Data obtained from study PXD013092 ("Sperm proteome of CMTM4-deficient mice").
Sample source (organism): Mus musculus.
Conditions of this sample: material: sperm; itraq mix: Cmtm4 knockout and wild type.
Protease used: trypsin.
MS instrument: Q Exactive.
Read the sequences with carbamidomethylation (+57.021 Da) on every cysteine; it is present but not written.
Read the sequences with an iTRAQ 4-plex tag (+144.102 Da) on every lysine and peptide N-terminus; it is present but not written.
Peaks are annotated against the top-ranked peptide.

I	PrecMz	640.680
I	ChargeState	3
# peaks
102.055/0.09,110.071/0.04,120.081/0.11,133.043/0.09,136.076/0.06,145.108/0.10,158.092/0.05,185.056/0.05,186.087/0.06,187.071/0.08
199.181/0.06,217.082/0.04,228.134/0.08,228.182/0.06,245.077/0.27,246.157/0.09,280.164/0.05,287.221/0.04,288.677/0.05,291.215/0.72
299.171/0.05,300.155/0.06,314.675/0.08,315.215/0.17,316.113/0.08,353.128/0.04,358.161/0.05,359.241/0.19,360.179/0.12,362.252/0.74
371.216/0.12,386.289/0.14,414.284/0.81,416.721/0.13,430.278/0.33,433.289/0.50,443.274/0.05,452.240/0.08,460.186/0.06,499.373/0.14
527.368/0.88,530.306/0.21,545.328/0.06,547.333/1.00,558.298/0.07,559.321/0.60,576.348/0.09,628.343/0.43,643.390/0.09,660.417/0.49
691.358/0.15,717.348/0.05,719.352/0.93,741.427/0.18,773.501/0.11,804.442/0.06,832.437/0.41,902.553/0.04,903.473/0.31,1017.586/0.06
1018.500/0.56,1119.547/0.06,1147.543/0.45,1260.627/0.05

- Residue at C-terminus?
  Lysine [K].

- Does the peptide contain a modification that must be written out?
  Modifications to report: none.

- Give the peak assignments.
  102.06 [imm E]; 133.04 [imm C(cam)]; 145.11 [intact tag]; 158.09 [int. NA-CO]; 186.09 [int. NA]; 187.07 [int. AD]; 217.08 [int. DE-CO]; 228.13 [int. IN]; 245.08 [int. DE]; 246.16 [b1]; 291.22 [y1]; 299.17 [int. INA]; 300.16 [int. LAD]; 316.11 [int. ADE]; 358.16 [int. DEL]; 359.24 [b2]; 362.25 [y2]; 430.28 [b3]; 433.29 [y3]; 460.19 [int. CLAD]; 530.31 [y4-NH3]; 547.33 [y4]; 559.32 [b4]; 643.39 [y5-NH3]; 660.42 [y5]; 691.36 [a5]; 719.35 [b5]; 773.50 [y6]; 804.44 [a6]; 832.44 [b6]; 903.47 [b7]; 1018.50 [b8]; 1119.55 [a9]; 1147.54 [b9]; 1260.63 [b10]

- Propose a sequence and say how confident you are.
  1. TIAECLADELINAAK - almost certain

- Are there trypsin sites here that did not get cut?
  Zero.